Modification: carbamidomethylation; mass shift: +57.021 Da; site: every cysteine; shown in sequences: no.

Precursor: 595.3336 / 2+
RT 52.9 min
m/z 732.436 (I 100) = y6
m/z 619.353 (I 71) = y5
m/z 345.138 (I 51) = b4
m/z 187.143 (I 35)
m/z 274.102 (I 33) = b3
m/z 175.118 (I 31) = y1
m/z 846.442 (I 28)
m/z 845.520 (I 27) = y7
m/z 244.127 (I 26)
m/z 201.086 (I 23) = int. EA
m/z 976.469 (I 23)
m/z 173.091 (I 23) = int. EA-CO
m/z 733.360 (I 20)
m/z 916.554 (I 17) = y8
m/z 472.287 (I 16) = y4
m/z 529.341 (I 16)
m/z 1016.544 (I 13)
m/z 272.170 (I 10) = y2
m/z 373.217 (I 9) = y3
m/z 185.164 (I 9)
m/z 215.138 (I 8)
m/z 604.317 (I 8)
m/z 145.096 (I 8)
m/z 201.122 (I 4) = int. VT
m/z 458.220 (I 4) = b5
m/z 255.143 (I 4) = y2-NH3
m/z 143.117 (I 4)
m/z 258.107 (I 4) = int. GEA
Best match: SGEAILFVTPR
Reliability: confident
PTMs: none | Elemental formula: C54H88N14O16 | Calculated mass: 1188.6503 Da | Precursor mass error: +2.0 ppm | Share of listed intensity explained: 68% | Backbone bonds with an ion: 8 of 10 | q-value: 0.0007 | Precursor neutral mass: 1188.653 Da | Order not fixed by the main ion series: S1-E3

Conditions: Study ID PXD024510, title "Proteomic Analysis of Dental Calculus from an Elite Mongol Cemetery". Shotgun palaeoproteomics of ancient human dental calculus from Mongol-era elite individuals in permafrost burials was used to detect dietary proteins, especially milk proteins from yak, horse, cattle and sheep/goat. Calculus from 11 adult individuals was analysed, one run per individual, with no experimental groups. Conditions of this sample: organism: Homo sapiens; material: dental calculus (archaeological); extract: SP3 protein extraction, trypsin digest. Digest: trypsin.